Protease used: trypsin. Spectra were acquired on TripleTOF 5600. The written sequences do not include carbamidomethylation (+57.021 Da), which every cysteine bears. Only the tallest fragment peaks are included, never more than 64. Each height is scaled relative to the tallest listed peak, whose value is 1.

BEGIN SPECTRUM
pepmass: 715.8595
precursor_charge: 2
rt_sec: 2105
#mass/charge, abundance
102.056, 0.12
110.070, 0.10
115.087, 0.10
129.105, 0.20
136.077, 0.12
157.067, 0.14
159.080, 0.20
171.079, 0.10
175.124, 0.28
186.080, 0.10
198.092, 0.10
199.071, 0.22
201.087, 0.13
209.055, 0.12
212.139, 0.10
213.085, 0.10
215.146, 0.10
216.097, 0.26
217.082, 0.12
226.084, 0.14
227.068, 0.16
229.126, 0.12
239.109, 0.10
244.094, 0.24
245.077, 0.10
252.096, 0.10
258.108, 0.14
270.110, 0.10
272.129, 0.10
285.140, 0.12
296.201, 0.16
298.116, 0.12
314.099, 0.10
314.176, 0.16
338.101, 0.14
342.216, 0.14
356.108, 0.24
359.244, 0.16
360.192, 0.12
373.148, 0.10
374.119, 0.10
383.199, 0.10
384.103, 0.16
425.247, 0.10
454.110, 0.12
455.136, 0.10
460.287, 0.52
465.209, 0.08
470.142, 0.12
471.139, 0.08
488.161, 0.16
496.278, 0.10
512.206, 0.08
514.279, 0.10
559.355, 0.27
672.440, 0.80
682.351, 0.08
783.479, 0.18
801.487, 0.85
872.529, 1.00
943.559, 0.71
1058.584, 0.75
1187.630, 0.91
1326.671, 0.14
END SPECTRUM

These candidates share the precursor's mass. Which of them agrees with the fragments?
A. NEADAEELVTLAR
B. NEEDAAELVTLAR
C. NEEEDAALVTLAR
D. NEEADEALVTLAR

Which one? B, NEEDAAELVTLAR. Matches among the b and y ions: 7 for A, 11 for B, 7 for C and 8 for D.

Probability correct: 99%
Matched peaks: imm(E) (102.06) | internal AE (201.09) | a2 (216.10) | internal ED-CO (217.08) | b2-H2O (226.08) | b2-NH3 (227.07) | y2-NH3 (229.13) | b2 (244.09) | internal ED (245.08) | internal DAA (258.11) | y3-NH3 (342.22) | b3-NH3 (356.11) | y3 (359.24) | internal EED (374.12) | y4 (460.29) | b4-NH3 (471.14) | b4 (488.16) | y5 (559.36) | y6 (672.44) | y7-H2O (783.48) | y7 (801.49) | y8 (872.53) | y9 (943.56) | y10 (1058.58) | y11 (1187.63)